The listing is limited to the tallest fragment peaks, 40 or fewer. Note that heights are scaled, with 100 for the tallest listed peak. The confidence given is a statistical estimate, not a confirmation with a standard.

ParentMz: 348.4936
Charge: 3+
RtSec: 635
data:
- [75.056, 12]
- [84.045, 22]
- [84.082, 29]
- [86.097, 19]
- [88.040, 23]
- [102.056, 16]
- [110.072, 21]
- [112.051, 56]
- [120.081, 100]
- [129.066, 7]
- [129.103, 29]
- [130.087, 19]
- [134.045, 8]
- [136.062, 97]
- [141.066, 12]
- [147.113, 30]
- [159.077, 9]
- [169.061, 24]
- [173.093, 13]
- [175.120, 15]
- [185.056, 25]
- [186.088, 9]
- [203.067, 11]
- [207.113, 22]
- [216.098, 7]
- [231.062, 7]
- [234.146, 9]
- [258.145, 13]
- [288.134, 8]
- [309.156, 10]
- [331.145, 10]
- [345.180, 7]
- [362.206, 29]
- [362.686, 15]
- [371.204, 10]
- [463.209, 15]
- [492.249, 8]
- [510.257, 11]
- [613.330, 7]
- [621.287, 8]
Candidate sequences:
1) DDAEEIHSK (99%)
Theoretical neutral mass: 1042.4567 Da
Precursor mass error: +2.2 ppm
Intensity explained: 33%
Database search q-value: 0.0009
Protein match: Small nuclear ribonucleoprotein E (SNRPE, P62304)
Location: 59-67
Protein's organism: Homo sapiens
Measured neutral mass: 1042.459 Da
Fragment ions: 84.045 imm E-H2O; 84.082 imm K-NH3; 86.097 imm L/I; 88.040 a(1); 102.056 imm E; 110.072 imm H; 129.103 y(1)-H2O; 130.087 y(1)-NH3; 147.113 y(1); 203.067 a(2); 231.062 b(2); 234.146 y(2); 362.686 y(6)-H2O++; 371.204 y(3); 613.330 y(5)

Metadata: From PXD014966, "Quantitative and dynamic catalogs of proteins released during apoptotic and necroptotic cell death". The biological material was derived from Homo sapiens. Conditions of this sample: treatment: vehicle (DMSO); time: 7 h; method: label-free. The digest was prepared with trypsin. The peptide ions were fragmented by HCD.